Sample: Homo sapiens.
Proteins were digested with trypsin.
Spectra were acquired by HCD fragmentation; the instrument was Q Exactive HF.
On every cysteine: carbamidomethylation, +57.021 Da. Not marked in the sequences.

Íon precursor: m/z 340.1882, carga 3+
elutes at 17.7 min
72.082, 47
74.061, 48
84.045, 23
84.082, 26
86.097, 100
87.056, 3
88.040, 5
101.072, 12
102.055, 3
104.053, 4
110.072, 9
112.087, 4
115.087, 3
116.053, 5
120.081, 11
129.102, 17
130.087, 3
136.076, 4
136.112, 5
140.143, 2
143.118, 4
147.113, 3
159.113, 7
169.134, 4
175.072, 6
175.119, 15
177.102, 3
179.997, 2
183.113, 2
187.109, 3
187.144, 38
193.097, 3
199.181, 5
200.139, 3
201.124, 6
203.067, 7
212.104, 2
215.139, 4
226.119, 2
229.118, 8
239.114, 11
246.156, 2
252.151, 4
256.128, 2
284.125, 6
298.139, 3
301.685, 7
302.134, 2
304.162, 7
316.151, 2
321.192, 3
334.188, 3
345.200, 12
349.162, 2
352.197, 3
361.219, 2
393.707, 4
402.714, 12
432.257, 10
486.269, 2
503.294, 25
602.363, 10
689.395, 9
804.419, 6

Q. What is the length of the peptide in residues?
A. A total of 9 residues.

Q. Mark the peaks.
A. 175.119 y1, 304.162 y2, 432.257 y3, 503.294 y4, 252.151 y4^2, 602.363 y5, 301.685 y5^2, 689.395 y6, 345.200 y6^2, 804.419 y7, 402.714 y7^2, 215.139 b2, 486.269 y4-17, 393.707 y7-18^2, 74.061 a1, 187.144 a2, 334.188 prec-18^3, 159.113 internal SV-28, 175.072 internal DS-28, 187.109 internal SV, 200.139 internal AK, 201.124 internal LD-28, 203.067 internal DS, 229.118 internal LD, 284.125 internal DSV-18, 298.139 internal LDS-18, 302.134 internal DSV, 316.151 internal LDS, 72.082 imm V, 84.045 imm E-18, 84.082 imm K-17, 86.097 imm L/I, 88.040 imm D, 102.055 imm E, 112.087 imm R-17

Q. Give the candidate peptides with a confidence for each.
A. TLDSVAKER
Confidence: very high
Not ruled out: none in contention

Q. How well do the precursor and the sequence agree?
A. m/z calculated: 340.1891. Resulting error: -2.6 ppm.

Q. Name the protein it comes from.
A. Prelamin-A/C (LMNA, P02545), residues 91 to 99.